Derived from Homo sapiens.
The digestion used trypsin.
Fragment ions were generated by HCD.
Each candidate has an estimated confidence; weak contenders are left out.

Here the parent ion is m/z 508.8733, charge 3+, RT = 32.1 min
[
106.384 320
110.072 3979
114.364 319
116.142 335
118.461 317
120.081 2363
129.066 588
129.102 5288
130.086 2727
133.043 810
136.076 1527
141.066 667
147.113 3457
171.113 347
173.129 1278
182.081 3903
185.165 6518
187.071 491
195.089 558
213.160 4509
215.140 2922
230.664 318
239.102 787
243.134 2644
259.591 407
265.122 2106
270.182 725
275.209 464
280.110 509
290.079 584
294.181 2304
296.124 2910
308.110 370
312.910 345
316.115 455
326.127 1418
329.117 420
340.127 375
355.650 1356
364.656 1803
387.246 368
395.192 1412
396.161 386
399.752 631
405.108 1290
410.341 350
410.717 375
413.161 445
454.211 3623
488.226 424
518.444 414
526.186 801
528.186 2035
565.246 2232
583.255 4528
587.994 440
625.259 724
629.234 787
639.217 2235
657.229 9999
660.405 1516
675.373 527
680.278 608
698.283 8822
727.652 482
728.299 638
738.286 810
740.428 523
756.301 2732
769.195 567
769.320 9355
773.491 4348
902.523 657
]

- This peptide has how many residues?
  It has 13 residues.

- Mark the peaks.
  y1 at 147.113; y2 at 294.181; y3 at 454.211; y4 at 583.255; y5 at 698.283; y6 at 769.320; b3 at 326.127; b4 at 413.161; b5 at 528.186; b6 at 657.229; b6++ at 329.117; b7 at 756.301; y1-H2O at 129.102; y1-NH3 at 130.086; y4-H2O at 565.246; y5-H2O at 680.278; b6-H2O at 639.217; b7-H2O at 738.286; a6 at 629.234; a7 at 728.299; internal VA at 171.113; internal AD at 187.071; internal GH at 195.089; internal EC[Carbamidomethyl] at 290.079; internal ADE at 316.115; internal HSD at 340.127; internal DEC[Carbamidomethyl] at 405.108; Imm-H at 110.072; Imm-F at 120.081; Imm-C(cam) at 133.043

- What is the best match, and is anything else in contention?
  1. MGHSDEVADEC[Carbamidomethyl]FK [99%]